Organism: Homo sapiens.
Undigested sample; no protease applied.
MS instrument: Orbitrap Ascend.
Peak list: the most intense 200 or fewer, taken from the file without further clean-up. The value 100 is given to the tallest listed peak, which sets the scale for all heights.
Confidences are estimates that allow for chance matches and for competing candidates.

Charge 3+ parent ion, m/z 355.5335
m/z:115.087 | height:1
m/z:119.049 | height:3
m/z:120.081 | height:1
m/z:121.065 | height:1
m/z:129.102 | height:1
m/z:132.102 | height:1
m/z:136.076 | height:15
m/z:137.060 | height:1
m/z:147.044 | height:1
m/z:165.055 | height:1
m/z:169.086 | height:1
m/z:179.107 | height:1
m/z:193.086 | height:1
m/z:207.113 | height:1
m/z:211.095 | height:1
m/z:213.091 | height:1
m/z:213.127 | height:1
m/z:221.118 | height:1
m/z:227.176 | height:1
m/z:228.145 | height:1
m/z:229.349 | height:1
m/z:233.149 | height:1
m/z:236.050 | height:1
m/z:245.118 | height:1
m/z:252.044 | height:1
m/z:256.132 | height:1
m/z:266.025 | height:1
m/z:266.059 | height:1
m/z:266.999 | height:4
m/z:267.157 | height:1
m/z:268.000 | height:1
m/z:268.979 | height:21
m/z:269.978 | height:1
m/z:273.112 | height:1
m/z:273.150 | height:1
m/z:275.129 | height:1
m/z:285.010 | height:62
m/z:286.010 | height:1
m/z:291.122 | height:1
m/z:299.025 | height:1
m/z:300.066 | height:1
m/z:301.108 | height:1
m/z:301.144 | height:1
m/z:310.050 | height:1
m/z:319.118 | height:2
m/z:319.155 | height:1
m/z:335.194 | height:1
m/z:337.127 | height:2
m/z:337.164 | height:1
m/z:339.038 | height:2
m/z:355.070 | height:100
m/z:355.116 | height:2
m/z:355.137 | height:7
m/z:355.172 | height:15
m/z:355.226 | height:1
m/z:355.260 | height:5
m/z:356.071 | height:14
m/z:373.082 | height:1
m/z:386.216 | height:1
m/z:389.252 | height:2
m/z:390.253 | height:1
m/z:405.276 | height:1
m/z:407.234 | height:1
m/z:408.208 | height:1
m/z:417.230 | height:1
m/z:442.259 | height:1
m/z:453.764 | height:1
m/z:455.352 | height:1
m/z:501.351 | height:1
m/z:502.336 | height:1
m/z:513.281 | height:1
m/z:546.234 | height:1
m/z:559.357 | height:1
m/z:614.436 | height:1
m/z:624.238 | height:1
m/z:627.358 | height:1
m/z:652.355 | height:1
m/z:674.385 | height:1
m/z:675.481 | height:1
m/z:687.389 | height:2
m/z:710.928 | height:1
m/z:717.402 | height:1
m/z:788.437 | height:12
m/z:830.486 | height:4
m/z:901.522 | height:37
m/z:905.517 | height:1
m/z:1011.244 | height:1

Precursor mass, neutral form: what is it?
Evaluating 3 × (m/z − 1.00728) gives 1063.579 Da.

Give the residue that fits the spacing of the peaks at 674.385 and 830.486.
That is a gap of 156.101, so it matches arginine (R) (residue mass 156.101).

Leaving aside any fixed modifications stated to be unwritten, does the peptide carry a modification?
No modifications to list.

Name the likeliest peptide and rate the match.
YARDGLRTL
Match probability: 99%

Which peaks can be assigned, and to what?
y8 at 901.522; imm(Y) at 136.076; y7 at 830.486; y3 at 389.252; y6 at 674.385; y5 at 559.357; a2 at 207.113; y8-H2O 2+ at 442.259; y2 at 233.149; y4 at 502.336; y7-NH3 2+ at 407.234; b5-NH3 at 546.234; y1 at 132.102; b7-NH3 2+ at 408.208; y3 iso1 at 390.253

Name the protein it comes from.
Phospholipid-transporting ATPase VB (ATP10B, O94823), residues 829 to 837.